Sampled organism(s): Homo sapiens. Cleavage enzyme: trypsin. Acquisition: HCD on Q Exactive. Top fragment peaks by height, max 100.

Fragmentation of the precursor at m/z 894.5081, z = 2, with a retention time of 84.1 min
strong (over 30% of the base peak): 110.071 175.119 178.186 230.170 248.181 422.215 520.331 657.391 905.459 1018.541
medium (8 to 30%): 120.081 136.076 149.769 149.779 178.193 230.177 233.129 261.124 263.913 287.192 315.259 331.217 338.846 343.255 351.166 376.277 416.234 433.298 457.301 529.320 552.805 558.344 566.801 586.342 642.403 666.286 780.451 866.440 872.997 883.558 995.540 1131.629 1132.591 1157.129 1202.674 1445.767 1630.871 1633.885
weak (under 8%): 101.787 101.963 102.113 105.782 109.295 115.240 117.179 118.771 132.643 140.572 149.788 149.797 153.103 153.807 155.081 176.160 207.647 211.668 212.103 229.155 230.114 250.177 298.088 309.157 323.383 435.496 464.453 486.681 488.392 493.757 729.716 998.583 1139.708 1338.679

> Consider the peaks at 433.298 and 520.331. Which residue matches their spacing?
Between the peaks lies a gap of 87.033, matching serine (S), for which the residue mass is 87.032.

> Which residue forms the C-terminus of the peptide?
Lysine, symbol K.

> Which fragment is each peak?
376.277: y1, 433.298: y2, 520.331: y3, 657.391: y4, 883.558: y6, 998.583: y7, 1202.674: y9, 1445.767: y11, 343.255: b1, 457.301: b2, 586.342: b3, 905.459: b6, 1018.541: b7, 1131.629: b8, 315.259: a1, 558.344: a3, 110.071: imm H, 120.081: imm F, 230.170: cleaved tag

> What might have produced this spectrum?
[TMT6plex]-INEGFDLLHSGK[TMT6plex]
Match probability: 99%

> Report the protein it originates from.
Alcohol dehydrogenase 1A (ADH1A, P07327), residues 356 to 367 (other genes whose proteins hold it: 1).

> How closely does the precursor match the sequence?
m/z calculated: 894.5064. Resulting error: +1.9 ppm.